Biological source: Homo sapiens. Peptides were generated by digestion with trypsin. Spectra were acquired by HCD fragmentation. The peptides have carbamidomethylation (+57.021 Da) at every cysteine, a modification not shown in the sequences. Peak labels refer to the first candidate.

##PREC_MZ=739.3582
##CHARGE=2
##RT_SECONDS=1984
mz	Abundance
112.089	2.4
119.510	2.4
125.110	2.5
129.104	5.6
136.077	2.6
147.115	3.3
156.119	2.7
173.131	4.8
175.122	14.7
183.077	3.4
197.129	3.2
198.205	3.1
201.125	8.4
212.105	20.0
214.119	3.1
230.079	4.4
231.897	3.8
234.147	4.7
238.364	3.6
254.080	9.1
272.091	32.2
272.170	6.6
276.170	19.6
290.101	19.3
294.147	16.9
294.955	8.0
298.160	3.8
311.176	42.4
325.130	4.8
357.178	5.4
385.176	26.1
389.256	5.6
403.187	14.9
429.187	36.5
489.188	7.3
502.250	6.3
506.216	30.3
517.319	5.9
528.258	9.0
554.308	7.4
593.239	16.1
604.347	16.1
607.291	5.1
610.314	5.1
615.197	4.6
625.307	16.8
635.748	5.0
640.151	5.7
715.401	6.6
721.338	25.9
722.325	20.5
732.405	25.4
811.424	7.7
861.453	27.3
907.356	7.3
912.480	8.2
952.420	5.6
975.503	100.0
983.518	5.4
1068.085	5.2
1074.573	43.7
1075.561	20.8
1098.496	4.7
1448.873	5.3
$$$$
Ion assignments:
  112.089 imm R-NH3
  173.131 int SL-CO
  175.122 y1
  201.125 int SL
  214.119 int VN
  272.091 b3-H2O
  276.170 y2
  290.101 b3
  385.176 b4-H2O
  389.256 y3
  403.187 b4
  502.250 b5
  517.319 y4
  604.347 y5
  732.405 y6
  861.453 y7
  975.503 y8
  1074.573 y9
Putative peptide: DSSLVNEQSQITR picked at isotope +1
Chance of being right: 0.90
Modified residues: none | Backbone bonds with an ion: 10 of 12 | Protein: Transcription termination factor 1 (TTF1, Q15361)